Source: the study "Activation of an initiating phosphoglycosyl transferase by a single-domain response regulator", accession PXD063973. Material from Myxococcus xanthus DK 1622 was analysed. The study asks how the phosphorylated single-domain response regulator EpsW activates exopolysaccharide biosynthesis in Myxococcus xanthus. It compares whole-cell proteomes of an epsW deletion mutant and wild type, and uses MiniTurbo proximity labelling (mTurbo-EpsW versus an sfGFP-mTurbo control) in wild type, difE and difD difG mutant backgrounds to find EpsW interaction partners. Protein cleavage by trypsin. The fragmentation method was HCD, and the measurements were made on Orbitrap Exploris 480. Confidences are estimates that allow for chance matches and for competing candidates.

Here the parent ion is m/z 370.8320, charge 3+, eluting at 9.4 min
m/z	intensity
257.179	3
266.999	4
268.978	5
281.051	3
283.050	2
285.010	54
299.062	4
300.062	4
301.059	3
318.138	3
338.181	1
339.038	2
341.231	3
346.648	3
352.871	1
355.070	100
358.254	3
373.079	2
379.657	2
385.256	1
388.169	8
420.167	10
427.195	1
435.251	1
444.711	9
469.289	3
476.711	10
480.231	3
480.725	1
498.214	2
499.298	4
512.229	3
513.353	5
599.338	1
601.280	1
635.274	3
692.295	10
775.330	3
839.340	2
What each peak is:
m/z 338.181: y2
m/z 498.214: y3
m/z 635.274: y4
m/z 318.138: y4²⁺
m/z 692.295: y5
m/z 346.648: y5²⁺
m/z 839.340: y6
m/z 420.167: y6²⁺
m/z 476.711: y7²⁺
m/z 512.229: y8²⁺
m/z 775.330: y6-CH4SO
m/z 388.169: y6-CH4SO²⁺
m/z 444.711: y7-CH4SO²⁺
m/z 480.231: y8-CH4SO²⁺
Best match: SALM[Oxidation]GHC[Carbamidomethyl]YR
Confidence: 99%
Close rivals: nothing close
Mods: oxidation on M4 and carbamidomethylation on C7
Calculated monoisotopic mass: 1109.4746 Da
Precursor mass error: -0.4 ppm
Intensity explained: 25%
Bonds covered: 7 of 8
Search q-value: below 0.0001
Protein match: RNA polymerase sigma-70 factor, ECF subfamily (MXAN_6058, Q1CZI0)
Species: Myxococcus xanthus
Neutral mass: 1109.474 Da